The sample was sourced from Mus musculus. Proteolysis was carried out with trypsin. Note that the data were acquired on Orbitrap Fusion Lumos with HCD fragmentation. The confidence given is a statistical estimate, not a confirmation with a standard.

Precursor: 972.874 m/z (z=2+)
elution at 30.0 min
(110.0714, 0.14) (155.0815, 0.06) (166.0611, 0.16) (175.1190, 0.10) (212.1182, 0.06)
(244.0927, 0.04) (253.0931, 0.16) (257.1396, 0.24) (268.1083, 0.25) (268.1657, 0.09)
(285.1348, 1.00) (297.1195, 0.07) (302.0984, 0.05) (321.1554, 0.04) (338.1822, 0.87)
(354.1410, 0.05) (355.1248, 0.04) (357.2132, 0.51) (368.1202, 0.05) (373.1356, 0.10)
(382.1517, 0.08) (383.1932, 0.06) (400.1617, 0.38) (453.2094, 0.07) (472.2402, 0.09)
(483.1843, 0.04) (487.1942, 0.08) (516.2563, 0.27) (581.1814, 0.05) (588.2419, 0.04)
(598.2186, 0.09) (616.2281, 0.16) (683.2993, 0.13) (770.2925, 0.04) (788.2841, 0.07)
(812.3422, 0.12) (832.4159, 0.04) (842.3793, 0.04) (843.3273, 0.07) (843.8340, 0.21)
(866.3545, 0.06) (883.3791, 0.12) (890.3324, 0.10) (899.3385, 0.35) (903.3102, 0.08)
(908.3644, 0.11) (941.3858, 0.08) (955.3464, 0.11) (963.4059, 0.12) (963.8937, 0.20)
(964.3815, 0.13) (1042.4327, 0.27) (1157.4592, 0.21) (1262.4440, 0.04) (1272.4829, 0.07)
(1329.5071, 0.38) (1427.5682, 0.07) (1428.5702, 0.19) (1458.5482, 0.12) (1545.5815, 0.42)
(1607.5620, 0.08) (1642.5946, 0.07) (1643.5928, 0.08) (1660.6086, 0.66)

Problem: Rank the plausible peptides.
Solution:
1) FHDSEGDDTEETEDYR, very high, 99%

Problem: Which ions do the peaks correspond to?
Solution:
- 110.0714: imm H
- 175.1190: y1
- 253.0931: int HD
- 257.1396: a2
- 285.1348: b2
- 302.0984: int EGD
- 321.1554: y2-NH3
- 338.1822: y2
- 382.1517: b3-H2O
- 400.1617: b3
- 453.2094: y3
- 487.1942: b4
- 683.2993: y5
- 788.2841: b7
- 812.3422: y6
- 890.3324: y15-H2O++
- 899.3385: y15++
- 903.3102: b8
- 941.3858: y7
- 1042.4327: y8
- 1157.4592: y9
- 1262.4440: b11
- 1272.4829: y10
- 1329.5071: y11
- 1458.5482: y12
- 1545.5815: y13
- 1607.5620: b14
- 1642.5946: y14-H2O
- 1643.5928: y14-NH3
- 1660.6086: y14

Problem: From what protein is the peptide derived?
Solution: Bcl-2-associated transcription factor 1 (Bclaf1, Q8K019), residues 392 to 407.